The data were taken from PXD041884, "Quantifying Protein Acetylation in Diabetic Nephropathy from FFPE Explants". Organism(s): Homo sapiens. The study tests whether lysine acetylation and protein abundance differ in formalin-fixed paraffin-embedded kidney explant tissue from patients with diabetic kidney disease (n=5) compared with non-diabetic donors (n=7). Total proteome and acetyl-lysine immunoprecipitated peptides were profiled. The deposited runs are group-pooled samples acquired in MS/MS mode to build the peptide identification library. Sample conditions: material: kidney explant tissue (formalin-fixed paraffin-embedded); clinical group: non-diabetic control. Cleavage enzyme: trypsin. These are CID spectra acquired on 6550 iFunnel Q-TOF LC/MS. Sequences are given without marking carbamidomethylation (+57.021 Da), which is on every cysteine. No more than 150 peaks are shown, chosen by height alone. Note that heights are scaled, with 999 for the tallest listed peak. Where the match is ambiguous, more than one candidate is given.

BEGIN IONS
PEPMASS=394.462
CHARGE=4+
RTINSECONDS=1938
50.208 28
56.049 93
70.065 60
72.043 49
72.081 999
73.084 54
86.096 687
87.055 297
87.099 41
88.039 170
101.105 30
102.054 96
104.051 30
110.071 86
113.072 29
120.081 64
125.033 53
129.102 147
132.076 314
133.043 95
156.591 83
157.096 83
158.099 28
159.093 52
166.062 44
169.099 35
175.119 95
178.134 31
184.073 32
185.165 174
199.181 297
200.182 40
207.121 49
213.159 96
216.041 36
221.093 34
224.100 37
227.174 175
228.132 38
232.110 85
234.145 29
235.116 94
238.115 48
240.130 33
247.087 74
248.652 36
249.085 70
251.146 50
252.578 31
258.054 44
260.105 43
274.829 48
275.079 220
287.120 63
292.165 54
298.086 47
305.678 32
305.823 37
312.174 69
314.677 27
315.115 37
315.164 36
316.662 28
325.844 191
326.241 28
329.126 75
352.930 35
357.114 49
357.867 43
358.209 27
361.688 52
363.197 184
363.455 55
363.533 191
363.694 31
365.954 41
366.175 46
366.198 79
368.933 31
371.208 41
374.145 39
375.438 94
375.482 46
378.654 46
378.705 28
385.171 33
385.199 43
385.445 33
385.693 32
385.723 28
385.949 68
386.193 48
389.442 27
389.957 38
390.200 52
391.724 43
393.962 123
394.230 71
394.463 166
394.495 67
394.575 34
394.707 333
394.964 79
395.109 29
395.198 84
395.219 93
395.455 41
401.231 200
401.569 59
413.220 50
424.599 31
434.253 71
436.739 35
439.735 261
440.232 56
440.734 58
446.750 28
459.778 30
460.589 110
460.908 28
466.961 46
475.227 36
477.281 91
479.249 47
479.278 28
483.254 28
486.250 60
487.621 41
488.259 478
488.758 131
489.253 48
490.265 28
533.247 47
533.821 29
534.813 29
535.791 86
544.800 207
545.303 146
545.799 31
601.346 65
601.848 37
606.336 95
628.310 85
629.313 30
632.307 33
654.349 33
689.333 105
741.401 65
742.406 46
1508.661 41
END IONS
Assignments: y1 +R at 175.119, y2 +H at 312.174, y2^2 at 156.591, y3 +T at 413.220, y6 +GSA at 628.310, y7 +I at 741.401, y7^2 at 371.208, y8^2 +H at 439.735, y9^2 +P at 488.259, y9^3 at 325.844, y10^2 +L at 544.800, y10^3 at 363.533, y11^2 +I at 601.346, y11^3 at 401.231, y12^3 +V at 434.253, b2 +NC at 275.079, b3 +V at 374.145, y9-18^2 at 479.249, y10-18^2 at 535.791, b2-17 at 258.054, a1 at 87.055, a2 at 247.087, prec-18^4 at 389.957, prec-17^4 at 390.200, prec^4 at 394.463, int(VI-28) at 185.165, int(IL-28) at 199.181, int(VI) at 213.159, int(IL) at 227.174, int(CV-28) at 232.110, int(CV) at 260.105, int(VIL) at 326.241, imm(P) at 70.065, imm(V) at 72.081, imm(L/I) at 86.096, imm(H) at 110.071, imm(C(cam)) at 133.043, imm(V) 13C at 73.084, imm(L/I) 13C at 87.099, int(IL-28) 13C at 200.182, y11^3 13C at 401.569, y8^2 13C at 440.232, y8^2 13C2 at 440.734, y9^2 13C at 488.758, y10^2 13C at 545.303, y11^2 13C at 601.848, y6 13C at 629.313, y7 13C at 742.406
ID: NCVILPHIGSATHR
Probability: 0.99
Formula: C67H111N23O19S | Calculated monoisotopic mass: 1573.8147 Da | Bond coverage: 10 of 13 | Protein: Glyoxylate reductase/hydroxypyruvate reductase (GRHPR, Q9UBQ7) | Residues: 287-300 | Order not fixed by the main ion series: N1-C2, G9-A11